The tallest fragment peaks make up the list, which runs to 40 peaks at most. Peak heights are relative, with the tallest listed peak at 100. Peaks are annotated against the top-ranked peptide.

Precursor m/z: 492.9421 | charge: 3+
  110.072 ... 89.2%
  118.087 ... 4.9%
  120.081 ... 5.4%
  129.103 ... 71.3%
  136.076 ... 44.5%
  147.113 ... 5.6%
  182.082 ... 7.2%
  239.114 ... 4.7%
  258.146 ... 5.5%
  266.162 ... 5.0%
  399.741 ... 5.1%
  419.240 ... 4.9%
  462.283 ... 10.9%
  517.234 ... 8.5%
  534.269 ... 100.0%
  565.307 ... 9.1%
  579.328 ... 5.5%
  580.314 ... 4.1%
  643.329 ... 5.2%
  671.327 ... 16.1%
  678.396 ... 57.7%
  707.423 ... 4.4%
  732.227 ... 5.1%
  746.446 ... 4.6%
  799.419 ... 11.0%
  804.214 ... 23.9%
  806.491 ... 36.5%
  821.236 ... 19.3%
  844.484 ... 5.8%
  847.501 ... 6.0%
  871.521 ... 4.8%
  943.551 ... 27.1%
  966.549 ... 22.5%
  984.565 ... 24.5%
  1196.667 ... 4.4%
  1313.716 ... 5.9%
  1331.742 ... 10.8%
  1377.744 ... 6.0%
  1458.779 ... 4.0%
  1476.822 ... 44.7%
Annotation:
* 118.087 = y1
* 565.307 = y4
* 678.396 = y5
* 806.491 = y6
* 943.551 = y7
* 419.240 = b3
* 534.269 = b4
* 671.327 = b5
* 799.419 = b6
* 1196.667 = b9
* 120.081 = b2-17(2+)
* 643.329 = a5
* 266.162 = internal-HK
* 110.072 = immonium H
* 136.076 = immonium Y
Interpretation: RVYDHKLRQYV
Certainty: very strong, 99%
Mass error: +3.2 ppm | Share of listed intensity explained: 57% | Bond coverage: 7 of 10 | Neutral mass: 1475.804 Da

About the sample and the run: Sample: Homo sapiens. Experimental condition: extract: MHC class I immunoprecipitated peptides. Note that the peptides were measured with no protease digestion. Instrument used: orbitrap.